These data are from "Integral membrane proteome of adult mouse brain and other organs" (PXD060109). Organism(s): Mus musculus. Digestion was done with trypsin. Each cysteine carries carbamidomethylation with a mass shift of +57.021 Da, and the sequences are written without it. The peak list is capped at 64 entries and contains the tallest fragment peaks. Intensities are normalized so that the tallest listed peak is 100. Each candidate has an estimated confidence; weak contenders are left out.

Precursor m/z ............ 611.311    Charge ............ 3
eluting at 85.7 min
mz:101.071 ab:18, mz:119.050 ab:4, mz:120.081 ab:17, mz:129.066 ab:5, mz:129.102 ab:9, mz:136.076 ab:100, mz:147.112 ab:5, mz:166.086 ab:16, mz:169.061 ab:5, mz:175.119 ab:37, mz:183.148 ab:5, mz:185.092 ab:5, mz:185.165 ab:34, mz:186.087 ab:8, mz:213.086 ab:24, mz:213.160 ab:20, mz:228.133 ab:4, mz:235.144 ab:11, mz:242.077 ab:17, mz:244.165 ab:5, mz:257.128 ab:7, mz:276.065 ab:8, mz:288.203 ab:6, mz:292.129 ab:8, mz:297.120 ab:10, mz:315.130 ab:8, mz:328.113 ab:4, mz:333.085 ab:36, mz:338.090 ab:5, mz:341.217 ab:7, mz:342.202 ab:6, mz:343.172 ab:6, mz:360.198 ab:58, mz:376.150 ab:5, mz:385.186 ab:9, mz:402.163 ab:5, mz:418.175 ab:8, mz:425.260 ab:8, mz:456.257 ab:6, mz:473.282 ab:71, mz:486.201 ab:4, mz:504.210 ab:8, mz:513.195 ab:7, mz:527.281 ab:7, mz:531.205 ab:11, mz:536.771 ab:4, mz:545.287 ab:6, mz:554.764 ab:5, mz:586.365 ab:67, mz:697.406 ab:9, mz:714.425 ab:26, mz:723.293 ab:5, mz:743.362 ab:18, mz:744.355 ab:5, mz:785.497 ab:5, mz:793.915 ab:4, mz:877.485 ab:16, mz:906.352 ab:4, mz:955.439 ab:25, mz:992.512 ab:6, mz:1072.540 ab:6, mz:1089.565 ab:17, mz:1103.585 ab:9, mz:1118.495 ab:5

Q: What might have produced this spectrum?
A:
* VIEGQTDPDYQLLGQR | almost certain, 99%

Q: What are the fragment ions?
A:
175.119	y(1)+ +R
360.198	y(3)+ +GQ
473.282	y(4)+ +L
586.365	y(5)+ +L
714.425	y(6)+ +Q
877.485	y(7)+ +Y
992.512	y(8)+ +D
1089.565	y(9)+ +P
545.287	y(9)++
213.160	b(2)+ +VI
342.202	b(3)+ +E
527.281	b(5)+ +GQ
743.362	b(7)+ +TD
955.439	b(9)+ +PD
1118.495	b(10)+ +Y
343.172	y(3)-NH3+
456.257	y(4)-NH3+
697.406	y(6)-NH3+
1072.540	y(9)-NH3+
536.771	y(9)-NH3++
185.165	a(2)+
185.092	DP-CO internal
186.087	GQ internal
213.086	DP internal
292.129	YQ internal
297.120	EGQ-H2O internal
315.130	EGQ internal
328.113	DPD internal
376.150	PDY internal
402.163	GQTD internal
504.210	PDYQ internal
101.071	Imm-Q
136.076	Imm-Y